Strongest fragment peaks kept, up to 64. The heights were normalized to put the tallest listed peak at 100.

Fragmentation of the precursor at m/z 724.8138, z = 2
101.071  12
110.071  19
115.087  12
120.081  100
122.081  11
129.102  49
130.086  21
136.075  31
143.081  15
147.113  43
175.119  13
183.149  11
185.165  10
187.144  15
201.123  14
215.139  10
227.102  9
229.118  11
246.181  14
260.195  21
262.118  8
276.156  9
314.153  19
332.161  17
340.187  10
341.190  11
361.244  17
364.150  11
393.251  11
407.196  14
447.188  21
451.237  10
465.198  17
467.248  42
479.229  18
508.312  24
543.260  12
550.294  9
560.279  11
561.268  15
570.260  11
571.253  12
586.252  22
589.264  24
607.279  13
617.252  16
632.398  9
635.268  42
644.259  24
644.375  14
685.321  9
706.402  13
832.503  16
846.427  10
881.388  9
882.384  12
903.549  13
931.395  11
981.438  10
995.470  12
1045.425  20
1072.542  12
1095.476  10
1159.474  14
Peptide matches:
1. AAFNNDM(ox)VYMEK, probability 50%
2. AAFNNDMVYM(ox)EK, probability 45%
The doubt is over which residue is modified.
Protein: Biotin carboxylase (VC_0295, Q9KV62) | Species: Vibrio cholerae
Annotated peaks (top candidate): a2 (115.087); immonium F (120.081); y1-H2O (129.102); y1-NH3 (130.086); immonium Y (136.075); b2 (143.081); y1 (147.113); y2 (276.156); y3 (407.196); y4 (570.260); y7 (931.395); y8-CH4SO (981.438); y8 (1045.425); y9-CH4SO (1095.476); y9 (1159.474)

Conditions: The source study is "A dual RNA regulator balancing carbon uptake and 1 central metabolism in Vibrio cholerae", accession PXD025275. The sample material stems from Vibrio cholerae O1 biovar El Tor str. N16961. Anti-FLAG co-immunoprecipitation from mid-log LB cultures; SP3 cleanup, reduction, alkylation, trypsin digestion; nanoLC on Acclaim PepMap C18 (50 cm) coupled to Q Exactive Plus; Proteome Discoverer SequestHT search. Sample conditions: material: cell lysate immunoprecipitate; genotype: wild type with empty vector control; treatment: anti-FLAG pull-down; medium: LB; time: mid-log phase. Digestion was done with trypsin. Instrument and fragmentation method: Q Exactive Plus, HCD.